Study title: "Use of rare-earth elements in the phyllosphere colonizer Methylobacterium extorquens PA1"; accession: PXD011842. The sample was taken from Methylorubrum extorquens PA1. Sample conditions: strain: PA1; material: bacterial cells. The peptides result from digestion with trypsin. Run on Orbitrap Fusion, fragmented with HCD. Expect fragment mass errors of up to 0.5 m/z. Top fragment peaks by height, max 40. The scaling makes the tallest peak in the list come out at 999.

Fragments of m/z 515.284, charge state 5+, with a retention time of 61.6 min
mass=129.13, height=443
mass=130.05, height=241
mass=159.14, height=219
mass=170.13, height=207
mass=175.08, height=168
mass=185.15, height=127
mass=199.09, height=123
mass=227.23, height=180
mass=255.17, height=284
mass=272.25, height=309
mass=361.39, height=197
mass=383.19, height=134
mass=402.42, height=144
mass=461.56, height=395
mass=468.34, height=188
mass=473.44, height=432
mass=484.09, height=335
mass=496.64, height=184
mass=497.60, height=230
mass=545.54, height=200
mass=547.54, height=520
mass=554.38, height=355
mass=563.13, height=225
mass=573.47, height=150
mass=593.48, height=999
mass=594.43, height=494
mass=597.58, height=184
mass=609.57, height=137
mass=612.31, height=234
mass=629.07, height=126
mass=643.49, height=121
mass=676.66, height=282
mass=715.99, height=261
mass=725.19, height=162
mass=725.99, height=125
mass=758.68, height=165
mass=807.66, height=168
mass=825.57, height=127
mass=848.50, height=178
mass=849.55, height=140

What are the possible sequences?
WLESLRPIEPEETASLKPAHLR, confident, 99%

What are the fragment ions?
175.08 = y1 | 593.48 = y5 | 361.39 = y6 2+ | 461.56 = y8 2+ | 547.54 = y10 2+ | 676.66 = y12 2+ | 725.19 = y13 2+ | 484.09 = y13 3+ | 758.68 = y20 3+ | 563.13 = b9 2+ | 272.25 = a2 | 612.31 = y11 2+ or b5-NH3 | 159.14 = imm. W | 594.43 = y5 M+1

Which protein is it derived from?
Peptidase M48 domain-containing protein (TK0001_2420, A0A2N9ANZ3), residues 429 to 450; it is shared, with other genes numbering 1.

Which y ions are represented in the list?
y1, y5, y6, y8, y10, y12, y13 and y20.

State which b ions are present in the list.
b9.